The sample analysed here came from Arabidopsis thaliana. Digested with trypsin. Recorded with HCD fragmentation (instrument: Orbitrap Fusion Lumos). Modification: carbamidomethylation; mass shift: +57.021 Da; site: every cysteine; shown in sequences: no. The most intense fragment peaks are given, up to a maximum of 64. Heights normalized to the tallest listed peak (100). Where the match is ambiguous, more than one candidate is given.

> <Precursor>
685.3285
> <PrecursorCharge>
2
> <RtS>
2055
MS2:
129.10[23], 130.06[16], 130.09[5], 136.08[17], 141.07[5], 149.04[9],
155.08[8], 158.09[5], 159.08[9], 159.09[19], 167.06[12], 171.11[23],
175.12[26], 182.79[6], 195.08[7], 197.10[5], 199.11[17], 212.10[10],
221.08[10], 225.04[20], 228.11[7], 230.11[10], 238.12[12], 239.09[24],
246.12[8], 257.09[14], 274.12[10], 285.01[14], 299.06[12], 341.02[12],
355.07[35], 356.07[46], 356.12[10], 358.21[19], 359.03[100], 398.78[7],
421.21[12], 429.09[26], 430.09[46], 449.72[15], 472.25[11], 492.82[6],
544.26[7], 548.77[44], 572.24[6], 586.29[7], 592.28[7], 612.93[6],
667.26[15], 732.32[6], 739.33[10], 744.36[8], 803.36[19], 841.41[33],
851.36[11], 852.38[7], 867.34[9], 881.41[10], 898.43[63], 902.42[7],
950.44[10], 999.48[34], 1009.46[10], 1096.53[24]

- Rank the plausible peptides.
  WSPTGPGTNNPNK
Estimated probability: 0.99

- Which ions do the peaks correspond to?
  358.21 = y(3); 472.25 = y(4); 586.29 = y(5); 744.36 = y(7); 841.41 = y(8); 421.21 = y(8)^2; 898.43 = y(9); 449.72 = y(9)^2; 999.48 = y(10); 1096.53 = y(11); 548.77 = y(11)^2; 274.12 = b(2); 129.10 = y(1)-H2O; 130.09 = y(1)-NH3; 881.41 = y(9)-NH3; 246.12 = a(2); 212.10 = internal-GPG; 159.09 = immonium W

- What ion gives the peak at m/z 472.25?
  The m/z 472.25 peak is y(4), meaning the last 4 residues (NPNK), charge 1+.

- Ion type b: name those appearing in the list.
  b2.

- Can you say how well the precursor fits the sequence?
  Against the calculated m/z of 685.3284, the error is +0.2 ppm.

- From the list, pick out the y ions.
  y3, y4, y5, y7, y8, y9, y10 and y11.